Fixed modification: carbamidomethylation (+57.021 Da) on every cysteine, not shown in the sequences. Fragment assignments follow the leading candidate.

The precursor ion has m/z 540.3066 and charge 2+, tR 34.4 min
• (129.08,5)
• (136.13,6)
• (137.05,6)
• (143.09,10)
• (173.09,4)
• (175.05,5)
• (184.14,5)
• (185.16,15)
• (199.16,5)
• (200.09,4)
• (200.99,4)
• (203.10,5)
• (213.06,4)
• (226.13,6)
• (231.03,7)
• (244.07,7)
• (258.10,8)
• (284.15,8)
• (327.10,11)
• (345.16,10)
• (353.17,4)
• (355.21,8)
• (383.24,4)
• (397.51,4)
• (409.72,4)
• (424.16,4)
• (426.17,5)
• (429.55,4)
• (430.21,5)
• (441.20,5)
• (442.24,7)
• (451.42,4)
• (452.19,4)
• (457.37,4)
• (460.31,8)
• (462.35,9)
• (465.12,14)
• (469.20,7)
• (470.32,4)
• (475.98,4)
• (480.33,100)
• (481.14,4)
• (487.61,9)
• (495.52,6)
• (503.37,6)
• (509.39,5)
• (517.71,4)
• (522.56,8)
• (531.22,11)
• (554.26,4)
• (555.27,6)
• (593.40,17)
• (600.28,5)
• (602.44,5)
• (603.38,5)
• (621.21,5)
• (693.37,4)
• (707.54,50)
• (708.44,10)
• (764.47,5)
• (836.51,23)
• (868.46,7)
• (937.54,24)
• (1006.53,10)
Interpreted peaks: 143.09 b2, 185.16 y1, 226.13 b3-H2O, 244.07 b3, 284.15 y2, 345.16 a4, 355.21 b4-H2O, 383.24 y3, 462.35 y4-H2O, 469.20 b5-H2O, 480.33 y4, 481.14 y4 M+1, 531.22 parent-H2O^2, 593.40 y5, 600.28 b6, 707.54 y6, 708.44 y6 M+1, 836.51 y7, 937.54 y8
Peptide call: AATENIPVVR(+10.01), 99%
Modifications: a heavy SILAC label on R10 | Molecular formula: C40[13C]6H80N10[15N]4O15 | Calculated monoisotopic mass: 1078.6010 Da | Precursor mass error: -2.2 ppm | Cleavages seen: 8 of 9 | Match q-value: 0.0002 | Residues whose order the peaks leave open: none

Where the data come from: Species: Homo sapiens. Recorded for this sample: strain: HEK293 Flp-In T-REx; material: whole cell lysate; medium: SILAC DMEM high glucose with 10% dialyzed FBS; time: 72 h after siRNA transfection; silac mix: TRABD siRNA versus non-targeting siRNA. Proteins were proteolysed with trypsin. The peptide ions were fragmented by HCD; the mass spectrometer was Orbitrap Ascend. Expect fragment mass errors of up to 0.5 m/z.